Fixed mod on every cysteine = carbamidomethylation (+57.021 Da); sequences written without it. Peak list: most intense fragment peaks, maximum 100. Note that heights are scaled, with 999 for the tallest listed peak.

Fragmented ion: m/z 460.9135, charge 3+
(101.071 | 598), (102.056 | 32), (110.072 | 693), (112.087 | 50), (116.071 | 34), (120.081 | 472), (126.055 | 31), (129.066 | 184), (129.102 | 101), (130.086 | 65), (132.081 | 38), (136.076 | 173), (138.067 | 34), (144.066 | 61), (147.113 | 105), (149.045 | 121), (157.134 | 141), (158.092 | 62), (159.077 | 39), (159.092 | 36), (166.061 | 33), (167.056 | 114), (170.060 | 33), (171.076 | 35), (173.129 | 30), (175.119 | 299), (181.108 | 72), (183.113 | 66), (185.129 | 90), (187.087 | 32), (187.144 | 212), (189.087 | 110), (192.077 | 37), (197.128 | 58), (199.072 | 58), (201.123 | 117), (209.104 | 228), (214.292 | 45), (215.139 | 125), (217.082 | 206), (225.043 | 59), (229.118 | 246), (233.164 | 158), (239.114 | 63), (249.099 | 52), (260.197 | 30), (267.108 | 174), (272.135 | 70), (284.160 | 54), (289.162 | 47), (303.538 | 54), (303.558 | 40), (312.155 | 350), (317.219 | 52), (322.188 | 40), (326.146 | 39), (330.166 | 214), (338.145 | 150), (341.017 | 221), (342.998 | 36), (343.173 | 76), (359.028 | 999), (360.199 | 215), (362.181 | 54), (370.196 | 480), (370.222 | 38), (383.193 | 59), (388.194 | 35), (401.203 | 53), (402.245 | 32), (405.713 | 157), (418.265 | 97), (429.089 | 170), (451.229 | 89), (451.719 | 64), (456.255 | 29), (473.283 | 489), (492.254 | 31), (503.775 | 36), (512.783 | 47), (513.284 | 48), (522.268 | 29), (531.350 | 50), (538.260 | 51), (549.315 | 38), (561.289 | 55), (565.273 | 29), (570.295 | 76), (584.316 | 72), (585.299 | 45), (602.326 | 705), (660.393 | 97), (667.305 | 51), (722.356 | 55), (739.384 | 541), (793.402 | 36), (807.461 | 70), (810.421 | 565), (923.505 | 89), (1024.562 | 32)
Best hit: GALDTLAHEIANR
Match confidence: 99%
Next best: none
Elemental formula: C58H97N19O20
Calculated monoisotopic mass: 1379.7157 Da
Share of listed intensity explained: 66%
Cleavages seen: 11 of 12
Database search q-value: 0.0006
Cleavage: one end was not made by the enzyme
Matched peaks: 101.071 (a2) | 102.056 (E immonium) | 110.072 (H immonium) | 112.087 (R-NH3 immonium) | 129.066 (b2) | 157.134 (int AL-CO) | 158.092 (y1-NH3) | 175.119 (y1) | 181.108 (int AH-CO) | 185.129 (int AL) | 187.144 (int TL-CO) | 189.087 (int DT-CO) | 197.128 (int TL-H2O) | 199.072 (int DT-H2O) | 201.123 (int LD-CO) | 209.104 (int AH) | 215.139 (int TL) | 217.082 (int DT) | 229.118 (int LD) | 239.114 (int HE-CO) | 249.099 (int HE-H2O) | 267.108 (int HE) | 272.135 (y2-NH3) | 289.162 (y2) | 312.155 (int LDT-H2O) | 322.188 (int LAH) | 330.166 (int LDT) | 338.145 (int AHE) | 343.173 (y3-NH3) | 360.199 (y3) | 370.196 (y6^2+) | 401.203 (int ALDT) | 405.713 (y7^2+) | 451.229 (int LAHE) | 456.255 (y4-NH3) | 473.283 (y4) | 503.775 (y9-H2O^2+) | 512.783 (y9^2+) | 513.284 (y9^2+ iso1) | 561.289 (y10-H2O^2+) | 570.295 (y10^2+) | 584.316 (y5-H2O) | 585.299 (y5-NH3) | 602.326 (y5) | 722.356 (y6-NH3) | 739.384 (y6) | 793.402 (y7-NH3) | 810.421 (y7) | 923.505 (y8) | 1024.562 (y9)

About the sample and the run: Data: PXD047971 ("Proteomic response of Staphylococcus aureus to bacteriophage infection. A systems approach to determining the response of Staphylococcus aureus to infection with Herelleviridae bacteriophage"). Species sampled: Staphylococcus aureus. Experimental condition: strain: SA191REV (sequence type 239); material: cells; medium: LB. The protease here was trypsin. Run on Q Exactive HF.